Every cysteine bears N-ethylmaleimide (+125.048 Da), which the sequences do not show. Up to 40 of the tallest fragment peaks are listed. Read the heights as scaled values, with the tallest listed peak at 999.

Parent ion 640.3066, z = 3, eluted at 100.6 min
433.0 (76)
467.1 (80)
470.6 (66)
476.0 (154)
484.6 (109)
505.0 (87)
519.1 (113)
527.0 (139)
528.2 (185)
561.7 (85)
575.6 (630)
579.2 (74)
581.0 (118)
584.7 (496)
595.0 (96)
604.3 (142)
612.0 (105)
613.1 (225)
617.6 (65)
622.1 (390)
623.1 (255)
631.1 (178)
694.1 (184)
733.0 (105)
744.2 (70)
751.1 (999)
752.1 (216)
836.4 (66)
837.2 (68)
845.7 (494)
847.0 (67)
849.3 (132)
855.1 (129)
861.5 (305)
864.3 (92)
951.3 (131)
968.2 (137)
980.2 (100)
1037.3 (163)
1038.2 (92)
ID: DISLAHSMISLGSCTMK
Confidence in the match: probable, 90%
Lower-ranked matches: none
Modifications: only the fixed ones
Backbone bonds with an ion: 6 of 16
Order taken from the database: D1-I2, S3-M8, S13-K17
Peak annotations:
694.1: y5
751.1: y6 +G
864.3: y7 +L
433.0: y7²⁺
951.3: y8 +S
476.0: y8²⁺
845.7: y15²⁺
855.1: b8
968.2: b9 +I
484.6: b9²⁺
528.2: b10²⁺ +S
584.7: b11²⁺ +L
613.1: b12²⁺ +G
1037.3: b10-H2O
519.1: b10-H2O²⁺
575.6: b11-H2O²⁺
604.3: b12-H2O²⁺
752.1: y6 iso1
1038.2: b10-H2O iso1

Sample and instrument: The proteins had been digested by trypsin. For these measurements the instrument was Orbitrap Fusion Lumos and fragmentation was done by CID. Fragment tolerance: 0.5 m/z.